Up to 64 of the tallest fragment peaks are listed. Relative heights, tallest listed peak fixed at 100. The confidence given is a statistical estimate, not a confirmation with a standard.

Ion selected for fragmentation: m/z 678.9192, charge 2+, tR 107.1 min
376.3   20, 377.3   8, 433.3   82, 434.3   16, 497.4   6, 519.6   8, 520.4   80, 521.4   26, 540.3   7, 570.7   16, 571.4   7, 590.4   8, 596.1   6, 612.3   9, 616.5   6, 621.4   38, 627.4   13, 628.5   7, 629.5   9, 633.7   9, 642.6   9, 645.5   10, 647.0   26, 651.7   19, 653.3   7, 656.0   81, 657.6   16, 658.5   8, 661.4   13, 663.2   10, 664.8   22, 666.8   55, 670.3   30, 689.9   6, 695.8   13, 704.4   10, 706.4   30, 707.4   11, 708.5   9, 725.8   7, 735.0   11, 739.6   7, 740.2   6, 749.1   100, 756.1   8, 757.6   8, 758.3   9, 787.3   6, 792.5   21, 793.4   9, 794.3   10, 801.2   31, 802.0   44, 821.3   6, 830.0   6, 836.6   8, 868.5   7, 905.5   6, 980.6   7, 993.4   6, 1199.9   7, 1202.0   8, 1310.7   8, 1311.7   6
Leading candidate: [TMT6plex]-FYLNTIK[TMT6plex]
Match probability: 90%
Modifications: a TMT 6/10/11-plex tag on the N-terminus and a TMT 6/10/11-plex tag on K7; Chemical formula: C60[13C]8H107N11[15N]2O15; Calculated mass: 1355.8219 Da; Mass error: +1.5 ppm; Intensity explained: 9%; Backbone bonds with an ion: 6 of 6; Protein: Tryptophanyl-tRNA synthetase (PAPYR_6245, A0ABQ8UFU8); Residues: 122-128; Precursor neutral mass: 1355.824 Da
Ion assignments:
prec-H2O 2+: 670.3
y1: 376.3
y4: 704.4
y3: 590.4
b2: 540.3
y6: 980.6
b5: 868.5
b3: 653.3

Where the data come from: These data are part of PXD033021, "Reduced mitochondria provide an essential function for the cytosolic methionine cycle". In terms of species, the sample is from Paratrimastix pyriformis. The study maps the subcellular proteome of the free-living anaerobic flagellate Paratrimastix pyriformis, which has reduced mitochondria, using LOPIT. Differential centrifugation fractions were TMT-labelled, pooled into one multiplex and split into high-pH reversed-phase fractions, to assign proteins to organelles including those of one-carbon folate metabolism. Sample conditions: material: cells; tmt channels: differential centrifugation subcellular fractions (LOPIT). enzyme=trypsin. MS instrument: Orbitrap Fusion | fragmentation: CID. Expect fragment mass errors of up to 0.5 m/z.